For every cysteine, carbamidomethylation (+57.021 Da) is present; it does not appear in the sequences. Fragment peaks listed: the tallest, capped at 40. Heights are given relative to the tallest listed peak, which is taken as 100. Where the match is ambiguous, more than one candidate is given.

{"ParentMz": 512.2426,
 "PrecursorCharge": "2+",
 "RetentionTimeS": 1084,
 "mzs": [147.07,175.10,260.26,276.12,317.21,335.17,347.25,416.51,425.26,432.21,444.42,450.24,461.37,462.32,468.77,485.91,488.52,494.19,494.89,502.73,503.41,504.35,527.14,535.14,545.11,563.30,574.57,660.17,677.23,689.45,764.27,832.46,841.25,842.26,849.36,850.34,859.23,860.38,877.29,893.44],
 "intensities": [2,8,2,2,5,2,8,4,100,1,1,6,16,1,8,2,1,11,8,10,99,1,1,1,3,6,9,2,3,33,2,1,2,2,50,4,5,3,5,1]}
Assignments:
425.26: y7^2
503.41: parent-H2O^2
849.36: y7
689.45: y6
461.37: y4
574.57: y5
468.77: y8^2
347.25: y3
175.10: b2
563.30: b5
450.24: b4
859.23: b8-H2O
317.21: b3-H2O
877.29: b8
850.34: y7 M+1
545.11: b5-H2O
677.23: b6
764.27: b7
335.17: b3
260.26: y2
462.32: y4 M+1
Possible peptides:
  SSCDINSIK (secure)
Mods: only the fixed ones; Molecular formula: C40H70N12O17S; Theoretical neutral mass: 1022.4703 Da; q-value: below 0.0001

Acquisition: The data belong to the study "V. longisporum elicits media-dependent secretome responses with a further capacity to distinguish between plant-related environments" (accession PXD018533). Taxonomy: Verticillium longisporum. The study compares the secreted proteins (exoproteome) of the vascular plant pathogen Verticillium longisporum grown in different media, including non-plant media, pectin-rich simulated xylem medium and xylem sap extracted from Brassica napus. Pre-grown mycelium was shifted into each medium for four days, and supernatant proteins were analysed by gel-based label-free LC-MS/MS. Peptides were generated by digestion with trypsin. For these measurements the instrument was LTQ Orbitrap Velos and fragmentation was done by CID. Low-resolution MS/MS; allow 0.5 m/z on fragment masses.